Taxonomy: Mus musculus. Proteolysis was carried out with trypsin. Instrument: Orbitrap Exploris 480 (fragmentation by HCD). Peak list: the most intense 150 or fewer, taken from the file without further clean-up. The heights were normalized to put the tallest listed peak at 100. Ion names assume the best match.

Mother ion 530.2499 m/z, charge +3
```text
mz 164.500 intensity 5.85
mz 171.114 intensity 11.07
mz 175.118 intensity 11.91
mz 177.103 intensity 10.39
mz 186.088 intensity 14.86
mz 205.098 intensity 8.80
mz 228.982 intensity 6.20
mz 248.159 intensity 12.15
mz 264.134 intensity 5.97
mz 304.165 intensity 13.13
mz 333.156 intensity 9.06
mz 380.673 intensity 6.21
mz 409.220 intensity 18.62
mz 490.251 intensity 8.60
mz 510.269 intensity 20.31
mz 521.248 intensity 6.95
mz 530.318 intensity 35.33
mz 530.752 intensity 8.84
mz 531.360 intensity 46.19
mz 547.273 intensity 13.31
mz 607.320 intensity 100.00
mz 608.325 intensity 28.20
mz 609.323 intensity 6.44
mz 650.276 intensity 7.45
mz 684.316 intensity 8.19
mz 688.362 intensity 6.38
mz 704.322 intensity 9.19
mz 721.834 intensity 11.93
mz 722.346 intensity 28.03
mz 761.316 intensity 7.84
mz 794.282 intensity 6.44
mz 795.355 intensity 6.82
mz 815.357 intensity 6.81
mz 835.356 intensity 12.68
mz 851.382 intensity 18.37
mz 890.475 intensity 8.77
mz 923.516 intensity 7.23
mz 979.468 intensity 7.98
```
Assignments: y1 175.118 | y3 409.220 | y4 510.269 | y5 607.320 | y5^2 304.165 | y6 722.346 | y7 851.382 | y8 979.468 | y8^2 490.251 | y9^2 547.273 | b2 205.098 | b3 333.156 | y11-17^2 684.316 | a2 177.103 | GQ internal 186.088 | y5+i 608.325 | y5+2i 609.323
Putative peptide: FGQYNKEDPTSFR
Probability correct: 99%
Other contenders: none
Modified residues: none
Intensity explained: 58%
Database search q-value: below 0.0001
Measured neutral mass: 1587.728 Da
Order taken from the database: F1-G2, S11-F12